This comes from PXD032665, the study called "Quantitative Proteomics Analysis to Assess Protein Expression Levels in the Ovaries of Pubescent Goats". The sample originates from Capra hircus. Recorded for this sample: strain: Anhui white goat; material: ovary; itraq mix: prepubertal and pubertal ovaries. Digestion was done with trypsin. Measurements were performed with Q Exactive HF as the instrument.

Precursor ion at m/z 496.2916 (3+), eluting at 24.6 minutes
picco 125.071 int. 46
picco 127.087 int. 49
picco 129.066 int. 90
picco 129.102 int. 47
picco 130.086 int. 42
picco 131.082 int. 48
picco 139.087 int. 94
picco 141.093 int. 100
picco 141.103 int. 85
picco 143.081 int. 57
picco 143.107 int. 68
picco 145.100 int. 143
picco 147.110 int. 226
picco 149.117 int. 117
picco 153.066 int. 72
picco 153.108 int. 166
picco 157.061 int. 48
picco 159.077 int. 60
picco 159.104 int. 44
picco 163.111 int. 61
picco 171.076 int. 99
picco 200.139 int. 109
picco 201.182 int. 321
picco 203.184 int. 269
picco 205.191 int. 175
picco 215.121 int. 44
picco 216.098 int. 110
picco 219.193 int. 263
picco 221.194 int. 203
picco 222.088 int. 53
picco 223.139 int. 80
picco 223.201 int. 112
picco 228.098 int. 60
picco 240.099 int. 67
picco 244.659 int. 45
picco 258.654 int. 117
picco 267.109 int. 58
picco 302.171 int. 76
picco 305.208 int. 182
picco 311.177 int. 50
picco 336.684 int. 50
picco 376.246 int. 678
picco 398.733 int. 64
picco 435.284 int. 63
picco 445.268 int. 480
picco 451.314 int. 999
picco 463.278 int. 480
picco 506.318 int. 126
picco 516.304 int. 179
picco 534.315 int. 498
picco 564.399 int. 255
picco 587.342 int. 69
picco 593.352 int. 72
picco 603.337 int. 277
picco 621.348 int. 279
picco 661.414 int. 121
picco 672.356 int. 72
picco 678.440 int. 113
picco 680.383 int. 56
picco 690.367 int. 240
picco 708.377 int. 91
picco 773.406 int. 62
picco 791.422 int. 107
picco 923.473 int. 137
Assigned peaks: 451.314 y1 | 564.399 y2 | 678.440 y3 | 376.246 b1 | 463.278 b2 | 534.315 b3 | 621.348 b4 | 708.377 b5 | 923.473 b7 | 661.414 y3-NH3 | 445.268 b2-H2O | 516.304 b3-H2O | 603.337 b4-H2O | 690.367 b5-H2O | 791.422 b6-H2O | 435.284 a2 | 506.318 a3 | 593.352 a4 | 680.383 a5 | 131.082 int(SA-CO) | 159.077 int(SA) | 216.098 int(TN) | 305.208 whole tag
Best hit: [iTRAQ8plex]-ASASSTNLK[iTRAQ8plex] (prob. 0.99)
Monoisotopic mass: 1485.8612 Da; Precursor error: -5.5 ppm; Share of listed intensity explained: 58%; Backbone bonds with an ion: 8 of 8; Neutral mass: 1485.853 Da; Order not fixed by the main ion series: none